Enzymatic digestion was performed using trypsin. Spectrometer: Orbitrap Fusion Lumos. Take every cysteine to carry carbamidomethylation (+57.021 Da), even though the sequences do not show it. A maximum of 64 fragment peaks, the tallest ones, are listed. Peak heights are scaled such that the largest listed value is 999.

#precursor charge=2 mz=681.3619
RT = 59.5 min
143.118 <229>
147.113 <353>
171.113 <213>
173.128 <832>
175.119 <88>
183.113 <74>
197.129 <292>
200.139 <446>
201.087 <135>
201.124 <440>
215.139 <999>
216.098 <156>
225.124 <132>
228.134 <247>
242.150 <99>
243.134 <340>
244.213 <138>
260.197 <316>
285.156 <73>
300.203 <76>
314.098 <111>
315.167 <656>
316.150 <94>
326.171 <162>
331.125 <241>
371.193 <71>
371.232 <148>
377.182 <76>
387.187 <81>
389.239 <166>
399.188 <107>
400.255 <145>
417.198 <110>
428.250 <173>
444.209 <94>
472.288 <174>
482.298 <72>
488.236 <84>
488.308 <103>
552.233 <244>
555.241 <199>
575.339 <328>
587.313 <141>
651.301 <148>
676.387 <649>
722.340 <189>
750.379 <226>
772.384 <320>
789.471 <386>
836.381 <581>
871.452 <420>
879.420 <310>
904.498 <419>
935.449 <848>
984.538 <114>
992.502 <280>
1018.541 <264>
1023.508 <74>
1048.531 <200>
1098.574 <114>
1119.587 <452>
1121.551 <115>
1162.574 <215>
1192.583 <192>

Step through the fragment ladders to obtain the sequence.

With m/z 681.3619 and charge 2+, the precursor has a neutral mass of 1360.709 Da.

We read the y series from the C-terminus, starting from water plus a proton (19.018):
y1 147.113: +128.095 = K
y2 260.197: +113.084 = L/I
y3 389.239: +129.042 = E
y4 488.308: +99.069 = V
y5 575.339: +87.031 = S
y6 676.387: +101.048 = T
y7 789.471: +113.084 = L/I
y8 904.498: +115.027 = D
y9 1018.541: +114.043 = N
y10 1119.587: +101.046 = T
Delta mass, final y ion to intact peptide (MH+): 242.13 = tentatively E + L/I, or K + N, order unknown

The steps fix [242.13]TNDLTSVELK, where a mass stands for residues that they leave open. L stands for leucine or isoleucine, which have the same mass.

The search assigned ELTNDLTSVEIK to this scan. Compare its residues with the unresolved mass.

242.13 Da is EL, whose residues add up to 242.127.
Calculated mass 1360.709 Da; observed 1360.709 Da.

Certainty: 99%
Interpreted peaks: 147.11 (y1 +K), 260.20 (y2 +I), 389.24 (y3 +E), 488.31 (y4 +V), 575.34 (y5 +S), 676.39 (y6 +T), 789.47 (y7 +L), 904.50 (y8 +D), 1018.54 (y9 +N), 1119.59 (y10 +T), 243.13 (b2 +EL), 371.23 (y3-H2O), 225.12 (b2-H2O), 326.17 (b3-H2O), 555.24 (b5-H2O), 215.14 (a2), 316.15 (internal SVE), 331.13 (internal TND), 417.20 (internal DLTS), 444.21 (internal LTND)
Likely interfering peptide: GIAELEYDTPVR [z=2] - 171.11 (b2), 175.12 (y1), 242.15 (b3), 371.19 (b4), 472.29 (y4), 587.31 (y5), 750.38 (y6), 879.42 (y7), 992.50 (y8), 1121.55 (y9), 1192.58 (y10)